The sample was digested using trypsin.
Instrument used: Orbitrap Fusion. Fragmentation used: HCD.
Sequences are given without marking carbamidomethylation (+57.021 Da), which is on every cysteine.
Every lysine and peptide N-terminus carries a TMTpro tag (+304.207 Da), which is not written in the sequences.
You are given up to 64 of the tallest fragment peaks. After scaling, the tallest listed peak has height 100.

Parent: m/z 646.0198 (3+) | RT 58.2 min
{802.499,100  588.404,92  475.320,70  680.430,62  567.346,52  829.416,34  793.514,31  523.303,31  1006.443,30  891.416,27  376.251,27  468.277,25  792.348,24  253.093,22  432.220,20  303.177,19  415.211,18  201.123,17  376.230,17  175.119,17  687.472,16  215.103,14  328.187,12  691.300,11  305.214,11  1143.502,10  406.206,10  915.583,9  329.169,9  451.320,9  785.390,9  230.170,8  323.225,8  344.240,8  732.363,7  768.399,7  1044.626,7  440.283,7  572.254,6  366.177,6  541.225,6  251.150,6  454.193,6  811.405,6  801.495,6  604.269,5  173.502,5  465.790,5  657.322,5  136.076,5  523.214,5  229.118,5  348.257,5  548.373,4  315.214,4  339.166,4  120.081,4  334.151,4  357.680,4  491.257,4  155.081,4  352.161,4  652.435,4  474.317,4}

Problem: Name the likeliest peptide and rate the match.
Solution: AVLVDLEPGTM(+15.99)DSIR (secure)

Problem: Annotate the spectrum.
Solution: 175.119 [y1], 305.214 [cleaved tag], 328.187 [internal LVD], 348.257 [a1], 376.251 [b1], 475.320 [b2], 588.404 [b3], 687.472 [b4], 802.499 [b5], 915.583 [b6], 1044.626 [b7]

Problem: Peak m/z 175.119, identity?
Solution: The peak at m/z 175.119 is y1: the last residue (R), charge 1+.

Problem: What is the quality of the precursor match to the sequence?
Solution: Calculated m/z 646.0175 implies an error of +3.5 ppm.

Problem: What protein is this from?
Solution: Tubulin beta chain (Tubb1, A6KL34), residues 63 to 77.

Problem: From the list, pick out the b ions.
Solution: b1, b2, b3, b4, b5, b6 and b7.